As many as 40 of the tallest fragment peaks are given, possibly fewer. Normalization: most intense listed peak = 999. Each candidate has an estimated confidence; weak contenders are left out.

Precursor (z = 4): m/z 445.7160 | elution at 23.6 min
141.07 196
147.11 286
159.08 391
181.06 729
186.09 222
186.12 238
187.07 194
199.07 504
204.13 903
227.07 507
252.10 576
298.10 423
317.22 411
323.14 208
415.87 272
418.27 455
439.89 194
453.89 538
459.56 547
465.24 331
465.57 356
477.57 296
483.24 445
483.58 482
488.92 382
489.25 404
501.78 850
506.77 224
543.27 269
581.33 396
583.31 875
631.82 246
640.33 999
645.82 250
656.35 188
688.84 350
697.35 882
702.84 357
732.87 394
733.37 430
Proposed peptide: EDAANNYARGHYTIGK
Chance of being right: 0.99
Modified residues: none; Precursor mass error: +0.7 ppm; Backbone bonds with an ion: 10 of 15; Measured neutral mass: 1778.835 Da
Labelled peaks: y1 at 147.11 | y2 at 204.13 | y3 at 317.22 | y4 at 418.27 | y5 at 581.33 | y9 2+ at 501.78 | y10 2+ at 583.31 | y11 2+ at 640.33 | y12 2+ at 697.35 | y12 3+ at 465.24 | y13 2+ at 732.87 | y13 3+ at 488.92 | y2-H2O at 186.12 | y11-NH3 2+ at 631.82 | y12-NH3 2+ at 688.84 | b2-H2O at 227.07 | b3-H2O at 298.10 | internal DA-CO at 159.08 | internal AN at 186.09 | internal DA at 187.07 | y12 3+ isotope at 465.57 | y13 3+ isotope at 489.25 | y13 2+ isotope at 733.37

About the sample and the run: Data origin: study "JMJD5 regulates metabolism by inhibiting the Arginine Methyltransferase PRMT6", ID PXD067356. The study covers Homo sapiens and Mus musculus. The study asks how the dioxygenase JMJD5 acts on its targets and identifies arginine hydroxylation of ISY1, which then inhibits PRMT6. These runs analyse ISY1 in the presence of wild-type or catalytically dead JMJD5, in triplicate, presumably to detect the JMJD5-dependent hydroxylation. Sample conditions: genotype: JMJD5 catalytically dead mutant. The proteins had been digested by trypsin. Run on Orbitrap Fusion Lumos, fragmented with HCD.